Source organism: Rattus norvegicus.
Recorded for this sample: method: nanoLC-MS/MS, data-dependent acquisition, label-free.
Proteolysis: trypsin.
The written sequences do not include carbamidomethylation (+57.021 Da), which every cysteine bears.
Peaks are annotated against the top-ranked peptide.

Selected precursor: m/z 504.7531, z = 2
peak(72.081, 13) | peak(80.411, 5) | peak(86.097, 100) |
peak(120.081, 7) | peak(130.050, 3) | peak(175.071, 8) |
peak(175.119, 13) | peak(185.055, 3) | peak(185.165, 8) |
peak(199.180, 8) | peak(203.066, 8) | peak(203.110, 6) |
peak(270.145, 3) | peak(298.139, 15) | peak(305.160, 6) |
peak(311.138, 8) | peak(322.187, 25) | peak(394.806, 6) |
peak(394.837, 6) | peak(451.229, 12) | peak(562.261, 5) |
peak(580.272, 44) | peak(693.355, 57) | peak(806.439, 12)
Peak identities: 86.097 -> Imm-L/I, 120.081 -> Imm-F, 175.071 -> a2, 175.119 -> y1, 185.055 -> b2-H2O, 203.066 -> b2, 298.139 -> b3-H2O, 305.160 -> y2-NH3, 322.187 -> y2, 451.229 -> y3, 562.261 -> y4-H2O, 580.272 -> y4, 693.355 -> y5, 806.439 -> y6
Candidate: DSLLQ[Deamidated]EFR [99%]
Modified residues: deamidation on Q5; Formula: C44H69N11O16; Share of listed intensity explained: 83%; Cleavages seen: 6 of 7; Observed mass: 1007.492 Da; Residues the ladder does not order: D1-S2